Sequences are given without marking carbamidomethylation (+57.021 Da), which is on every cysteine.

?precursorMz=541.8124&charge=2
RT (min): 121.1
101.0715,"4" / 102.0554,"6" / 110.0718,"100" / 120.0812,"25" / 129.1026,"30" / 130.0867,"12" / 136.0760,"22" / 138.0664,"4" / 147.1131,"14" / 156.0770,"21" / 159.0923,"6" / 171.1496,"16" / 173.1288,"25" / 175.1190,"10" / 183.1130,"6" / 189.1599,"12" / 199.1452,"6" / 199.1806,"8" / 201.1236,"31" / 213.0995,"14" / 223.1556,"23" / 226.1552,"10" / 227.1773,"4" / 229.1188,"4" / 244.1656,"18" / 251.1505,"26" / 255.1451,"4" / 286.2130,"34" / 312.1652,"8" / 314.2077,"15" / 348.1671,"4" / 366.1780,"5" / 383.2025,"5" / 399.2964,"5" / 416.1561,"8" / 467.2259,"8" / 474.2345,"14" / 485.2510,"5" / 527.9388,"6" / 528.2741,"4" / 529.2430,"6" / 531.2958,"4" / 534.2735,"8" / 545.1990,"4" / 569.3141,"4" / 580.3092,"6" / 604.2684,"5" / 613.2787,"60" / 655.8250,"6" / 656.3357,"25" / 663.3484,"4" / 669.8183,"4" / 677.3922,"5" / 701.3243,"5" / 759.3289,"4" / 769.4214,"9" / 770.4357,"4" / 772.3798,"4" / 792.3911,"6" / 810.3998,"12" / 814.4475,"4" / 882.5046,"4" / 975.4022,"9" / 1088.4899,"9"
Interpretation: SLLISSVAVGH, probability 0.99
Matched intensity: 38%
Backbone bonds with an ion: 7 of 10
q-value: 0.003
From protein: Cullin-4B (CUL4B, A0A8V0YLW8)
Position in protein: 131-141
Observed mass: 1081.610 Da
Order not fixed by the main ion series: S1-L2, S5-V7
What each peak is: [(156.0770, "y1"), (213.0995, "y2"), (312.1652, "y3"), (383.2025, "y4"), (656.3357, "y7"), (769.4214, "y8"), (882.5046, "y9"), (201.1236, "b2"), (314.2077, "b3"), (138.0664, "y1-H2O"), (183.1130, "b2-H2O"), (173.1288, "a2"), (286.2130, "a3"), (110.0718, "imm H")]

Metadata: The sample: organism: Gallus gallus; fraction: high-pH fraction 7. Digestion of the proteins employed trypsin. Instrument and fragmentation method: Q Exactive, HCD.